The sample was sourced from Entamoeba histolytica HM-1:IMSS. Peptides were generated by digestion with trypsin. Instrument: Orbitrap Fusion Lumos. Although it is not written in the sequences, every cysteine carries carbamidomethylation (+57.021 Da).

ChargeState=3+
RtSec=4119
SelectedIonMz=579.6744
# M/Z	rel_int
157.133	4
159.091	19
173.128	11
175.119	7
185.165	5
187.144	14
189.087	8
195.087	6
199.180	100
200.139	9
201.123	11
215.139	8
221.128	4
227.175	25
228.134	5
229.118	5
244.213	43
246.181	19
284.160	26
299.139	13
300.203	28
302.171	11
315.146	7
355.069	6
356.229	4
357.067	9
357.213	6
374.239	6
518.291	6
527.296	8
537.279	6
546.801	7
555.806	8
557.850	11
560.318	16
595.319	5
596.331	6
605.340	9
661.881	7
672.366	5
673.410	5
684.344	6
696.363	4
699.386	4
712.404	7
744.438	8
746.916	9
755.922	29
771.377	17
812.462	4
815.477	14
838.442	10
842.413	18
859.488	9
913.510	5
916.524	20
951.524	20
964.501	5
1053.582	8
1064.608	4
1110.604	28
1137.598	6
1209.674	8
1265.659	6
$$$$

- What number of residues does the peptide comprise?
  It has 16 residues.

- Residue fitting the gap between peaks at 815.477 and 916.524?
  Here the gap is 101.047, a match for threonine (T) with its residue mass of 101.048.

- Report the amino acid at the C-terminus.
  K, that is, lysine.

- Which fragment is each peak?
  246.181,y2
374.239,y3
560.318,y4
744.438,y6
815.477,y7
916.524,y8
1053.582,y9
527.296,y9(2+)
1110.604,y10
555.806,y10(2+)
1209.674,y11
605.340,y11(2+)
661.881,y12(2+)
712.404,y13(2+)
755.922,y14(2+)
812.462,y15(2+)
227.175,b2
1064.608,b11
356.229,y3-H2O
357.213,y3-NH3
518.291,y9-H2O(2+)
546.801,y10-H2O(2+)
596.331,y11-H2O(2+)
746.916,y14-H2O(2+)
199.180,a2
173.128,int. IS-CO
187.144,int. TL-CO
189.087,int. ST
195.087,int. GH
200.139,int. QV-CO
201.123,int. IS
215.139,int. TL
228.134,int. QV
284.160,int. IST-H2O
302.171,int. IST
315.146,int. WQ
159.091,imm W

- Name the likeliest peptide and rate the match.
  {"IISTLVGHTAAIWQVK": 0.99}